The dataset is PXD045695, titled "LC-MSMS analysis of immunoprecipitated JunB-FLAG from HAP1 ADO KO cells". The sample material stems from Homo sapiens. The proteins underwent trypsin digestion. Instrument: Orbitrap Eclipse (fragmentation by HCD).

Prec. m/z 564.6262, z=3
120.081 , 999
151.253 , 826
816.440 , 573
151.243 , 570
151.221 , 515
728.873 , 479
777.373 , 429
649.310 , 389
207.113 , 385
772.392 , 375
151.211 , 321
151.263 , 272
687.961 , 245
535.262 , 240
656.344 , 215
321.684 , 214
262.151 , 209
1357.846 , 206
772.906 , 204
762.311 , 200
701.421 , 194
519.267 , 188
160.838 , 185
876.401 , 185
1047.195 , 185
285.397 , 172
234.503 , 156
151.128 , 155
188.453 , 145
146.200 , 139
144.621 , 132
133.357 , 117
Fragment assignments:
ion	m/z
y2 +SR	262.151
y4 +C(cam)I	535.262
y5 +N	649.310
y6 +Q	777.373
b6	701.421
b7 +D	816.440
immonium F	120.081
Proposed peptides: {"QRLGFVDVQNC(cam)ISR": 0.90}
Formula: C71H118N24O22S
Calculated monoisotopic mass: 1690.8573 Da
Precursor error: -0.3 ppm
Protein's organism: Homo sapiens
Observed mass: 1690.857 Da
Residues whose order the peaks leave open: Q1-V6, C11-I12, S13-R14